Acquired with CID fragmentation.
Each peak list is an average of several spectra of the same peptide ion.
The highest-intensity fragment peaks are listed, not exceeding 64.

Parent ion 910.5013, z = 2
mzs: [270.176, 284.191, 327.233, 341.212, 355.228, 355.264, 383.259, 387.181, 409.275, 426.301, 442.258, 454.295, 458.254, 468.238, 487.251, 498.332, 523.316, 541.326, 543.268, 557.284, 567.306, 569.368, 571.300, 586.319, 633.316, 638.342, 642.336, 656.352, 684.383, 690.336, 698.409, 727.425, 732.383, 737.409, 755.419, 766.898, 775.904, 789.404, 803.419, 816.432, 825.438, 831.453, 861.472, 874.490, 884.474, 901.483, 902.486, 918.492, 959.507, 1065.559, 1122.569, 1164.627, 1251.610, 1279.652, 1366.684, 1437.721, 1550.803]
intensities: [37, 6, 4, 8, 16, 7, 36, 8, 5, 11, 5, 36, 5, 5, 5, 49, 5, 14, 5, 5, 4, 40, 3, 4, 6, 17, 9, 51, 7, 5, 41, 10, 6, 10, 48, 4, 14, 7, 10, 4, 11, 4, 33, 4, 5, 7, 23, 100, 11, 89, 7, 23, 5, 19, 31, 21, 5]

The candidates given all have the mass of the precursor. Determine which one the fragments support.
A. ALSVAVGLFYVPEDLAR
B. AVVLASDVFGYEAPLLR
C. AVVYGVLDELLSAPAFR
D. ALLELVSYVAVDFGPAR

AVVLASDVFGYEAPLLR, listed as B. How many b and y ions does each candidate match? 3 for A, 23 for B, 5 for C and 0 for D.

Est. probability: 99%
Marked peaks: b3 = 270.18; int VLA = 284.19; a4 = 355.26; b4 = 383.26; int LASD = 387.18; a5 = 426.30; b5 = 454.30; y4 = 498.33; b6-18 = 523.32; b6 = 541.33; y5 = 569.37; b7-18 = 638.34; b7 = 656.35; y6 = 698.41; a8 = 727.43; b8-18 = 737.41; b8 = 755.42; y14-18(2+) = 766.90; y14(2+) = 775.90; y15-18(2+) = 816.43; y15(2+) = 825.44; y7 = 861.47; a9 = 874.49; b9-18 = 884.47; parent-18(2+) = 901.48; b9 = 902.49; y8 = 918.49; b10 = 959.51; y9 = 1065.56; b11 = 1122.57; y10 = 1164.63; b12 = 1251.61; y11 = 1279.65; y12 = 1366.68; y13 = 1437.72; y14 = 1550.80